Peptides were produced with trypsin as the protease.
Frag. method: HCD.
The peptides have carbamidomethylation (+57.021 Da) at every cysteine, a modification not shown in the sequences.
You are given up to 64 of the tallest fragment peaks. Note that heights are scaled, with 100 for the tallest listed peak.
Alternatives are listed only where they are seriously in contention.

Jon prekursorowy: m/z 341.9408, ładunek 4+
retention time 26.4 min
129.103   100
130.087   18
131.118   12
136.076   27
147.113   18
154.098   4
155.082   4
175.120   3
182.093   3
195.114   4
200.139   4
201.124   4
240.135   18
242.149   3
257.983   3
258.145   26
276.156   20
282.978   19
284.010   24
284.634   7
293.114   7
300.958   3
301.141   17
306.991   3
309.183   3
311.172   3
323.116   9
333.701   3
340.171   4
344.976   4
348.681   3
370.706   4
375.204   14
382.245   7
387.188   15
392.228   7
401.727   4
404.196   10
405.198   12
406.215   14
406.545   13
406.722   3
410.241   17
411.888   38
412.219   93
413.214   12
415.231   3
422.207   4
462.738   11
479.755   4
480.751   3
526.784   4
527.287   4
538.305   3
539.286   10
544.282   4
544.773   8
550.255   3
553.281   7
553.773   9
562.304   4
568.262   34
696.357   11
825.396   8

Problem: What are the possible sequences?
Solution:
1. LQAKVEKYEEK (99%)

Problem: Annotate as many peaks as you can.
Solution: y1-H2O = 129.103, y4 = 568.262, imm. Y = 136.076, y2-H2O = 258.145, y2 = 276.156, y1 = 147.113, y1-NH3 = 130.087, y3-H2O = 387.188, y9+++ = 375.204, y3 = 405.198, y5 = 696.357, y7++ = 462.738, y6-H2O++ = 404.196, y6 = 825.396, y4++ = 284.634, y8++ 13C = 527.287, y9++ = 562.304, y8++ = 526.784, y5-NH3++ = 340.171, y4-H2O = 550.255, y5++ = 348.681, b2 = 242.149

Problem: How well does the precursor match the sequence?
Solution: -0.5 ppm, based on a calculated m/z of 341.9410.

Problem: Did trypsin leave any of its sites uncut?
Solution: 2, located after K4 and K7.

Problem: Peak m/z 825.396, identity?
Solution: You are looking at y6 at m/z 825.396, which corresponds to the last 6 residues (EKYEEK), charge 1+.

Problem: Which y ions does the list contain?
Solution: y1, y2, y3, y4, y5, y6, y7, y8 and y9.